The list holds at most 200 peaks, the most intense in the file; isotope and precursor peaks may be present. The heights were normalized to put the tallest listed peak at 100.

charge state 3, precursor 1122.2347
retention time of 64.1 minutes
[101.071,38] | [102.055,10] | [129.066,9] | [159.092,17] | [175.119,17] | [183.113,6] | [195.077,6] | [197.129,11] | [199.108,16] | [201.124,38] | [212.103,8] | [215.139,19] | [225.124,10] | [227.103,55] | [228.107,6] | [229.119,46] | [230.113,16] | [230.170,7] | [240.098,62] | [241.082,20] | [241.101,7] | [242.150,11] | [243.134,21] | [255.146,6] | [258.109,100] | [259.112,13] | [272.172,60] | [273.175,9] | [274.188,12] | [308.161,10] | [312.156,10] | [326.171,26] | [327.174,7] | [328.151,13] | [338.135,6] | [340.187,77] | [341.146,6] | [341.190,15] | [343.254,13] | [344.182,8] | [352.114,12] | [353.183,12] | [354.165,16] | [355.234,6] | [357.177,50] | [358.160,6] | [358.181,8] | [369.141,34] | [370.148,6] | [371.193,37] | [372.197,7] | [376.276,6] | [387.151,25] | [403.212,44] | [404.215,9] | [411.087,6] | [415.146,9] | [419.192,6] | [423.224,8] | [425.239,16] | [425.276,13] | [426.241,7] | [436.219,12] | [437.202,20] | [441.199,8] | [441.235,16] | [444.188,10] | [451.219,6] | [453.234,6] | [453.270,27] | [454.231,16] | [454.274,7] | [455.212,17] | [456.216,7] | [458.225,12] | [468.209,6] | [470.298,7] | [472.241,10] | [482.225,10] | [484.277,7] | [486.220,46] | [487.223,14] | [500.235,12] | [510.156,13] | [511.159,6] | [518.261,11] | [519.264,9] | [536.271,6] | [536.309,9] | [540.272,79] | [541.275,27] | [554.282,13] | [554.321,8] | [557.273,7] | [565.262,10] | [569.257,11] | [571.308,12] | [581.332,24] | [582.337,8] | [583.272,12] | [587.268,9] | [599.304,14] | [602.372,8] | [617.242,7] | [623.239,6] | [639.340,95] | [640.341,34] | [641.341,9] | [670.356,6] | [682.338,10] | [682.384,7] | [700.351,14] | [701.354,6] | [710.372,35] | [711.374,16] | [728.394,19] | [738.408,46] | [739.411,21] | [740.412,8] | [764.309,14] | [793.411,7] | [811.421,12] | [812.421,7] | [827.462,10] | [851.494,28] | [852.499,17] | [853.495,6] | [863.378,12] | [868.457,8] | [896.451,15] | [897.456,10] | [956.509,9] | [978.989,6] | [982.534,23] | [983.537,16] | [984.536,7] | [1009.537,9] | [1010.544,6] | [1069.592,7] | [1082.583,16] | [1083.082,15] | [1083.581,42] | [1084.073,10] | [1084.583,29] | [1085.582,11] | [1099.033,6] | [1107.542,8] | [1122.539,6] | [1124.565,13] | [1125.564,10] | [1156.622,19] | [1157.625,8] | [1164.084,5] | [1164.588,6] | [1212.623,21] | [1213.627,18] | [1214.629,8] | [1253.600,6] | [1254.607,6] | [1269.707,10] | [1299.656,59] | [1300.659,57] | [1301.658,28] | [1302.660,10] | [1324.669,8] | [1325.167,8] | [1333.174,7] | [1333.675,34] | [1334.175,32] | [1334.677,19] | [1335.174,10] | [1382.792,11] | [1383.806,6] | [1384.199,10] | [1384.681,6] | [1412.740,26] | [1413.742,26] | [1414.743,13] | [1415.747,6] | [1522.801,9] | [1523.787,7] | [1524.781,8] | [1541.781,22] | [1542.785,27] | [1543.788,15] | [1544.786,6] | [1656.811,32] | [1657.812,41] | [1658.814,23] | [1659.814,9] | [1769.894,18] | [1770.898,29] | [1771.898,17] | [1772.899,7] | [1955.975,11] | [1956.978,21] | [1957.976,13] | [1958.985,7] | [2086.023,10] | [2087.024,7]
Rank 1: VEQELTPELLQEWLDELSETMLVVHMPR (99%)
Modifications: none
Elemental formula: C149H238N36O48S2
Monoisotopic mass: 3363.6731 Da
Precursor error: +2.7 ppm
Matched intensity: 61%
Protein: Antithrombin-III (Serpinc1, P32261)
Position in protein: 328-355
Order not fixed by the main ion series: V1-E2, P7-E12
Peak labels: y5 639.340, y4 540.272, internal-PEL 340.187, y2 272.172, y11 1299.656, y11 M+1 1300.659, b3 357.177, b2 229.119, b4 486.220, y6 738.408, y3 403.212, y9 1083.581, y14 M+1 1657.812, immonium Q 101.071, a2 201.124, internal-QEL 371.193, internal-PELLQE 710.372, internal-EQE-H2O 369.141, y5 M+1 640.341, y14 1656.811, y15 M+1 1770.898, y9 M+1 1084.583, y11 M+2 1301.658, y7 851.494, internal-PELL 453.270, y4 M+1 541.275, y13 M+1 1542.785, internal-ELT-H2O 326.171, y12 1412.740, y12 M+1 1413.742, internal-EQE 387.151, internal-PELLQ 581.332, y14 M+2 1658.814, y8 982.534, y13 1541.781, y10 1212.623, y16 M+1 1956.978, y6 M+1 739.411, y15 1769.894, y10 M+1 1213.627, y1 175.119, y7 M+1 852.499, y15 M+2 1771.898, immonium W 159.092, internal-ELTP 441.235, internal-PELLQE M+1 711.374, y8 M+1 983.537, internal-PEL M+1 341.190, y13 M+2 1543.788, b6 700.351, b4 M+1 487.223, b5 599.304, internal-TPE 328.151, y16 M+2 1957.976, y12 M+2 1414.743, a5 571.308, internal-QEL-H2O 353.183, internal-EQEL 500.235, a4 458.225, y9 M+2 1085.582, y16 1955.975, internal-QELT 472.241, y11 M+3 1302.660, b6-H2O 682.338, internal-QEW 444.188, immonium E 102.055, y14 M+3 1659.814, y5 M+2 641.341, y2 M+1 273.175, y3 M+1 404.215, y22-NH3 2+ M+1 1325.167, b3 M+1 358.181, internal-ELT 344.182, internal-PELLQ M+1 582.337, y6 M+2 740.412, y10 M+2 1214.629, y22-NH3 2+ 1324.669, y15 M+3 1772.899, y8 M+2 984.536, y22 2+ 1333.174, internal-LQEW 557.273, internal-ELLQ 484.277, internal-PELL M+1 454.274, y16 M+3 1958.985, internal-QEL M+1 372.197, internal-ELT-H2O M+1 327.174, internal-LDE 358.160, y7 M+2 853.495, y12 M+3 1415.747, b4-H2O 468.209, internal-LLQ 355.234, y13 M+3 1544.786, b6 M+1 701.354, y2-NH3 255.146

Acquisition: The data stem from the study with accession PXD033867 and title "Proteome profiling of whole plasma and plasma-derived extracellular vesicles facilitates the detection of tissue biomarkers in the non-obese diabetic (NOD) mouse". This sample is of Mus musculus origin. Recorded for this sample: strain: NOD; fraction: HiRIEF fraction 02. The digesting enzyme was trypsin. Tandem mass spectra were obtained on Q Exactive HF by means of HCD fragmentation.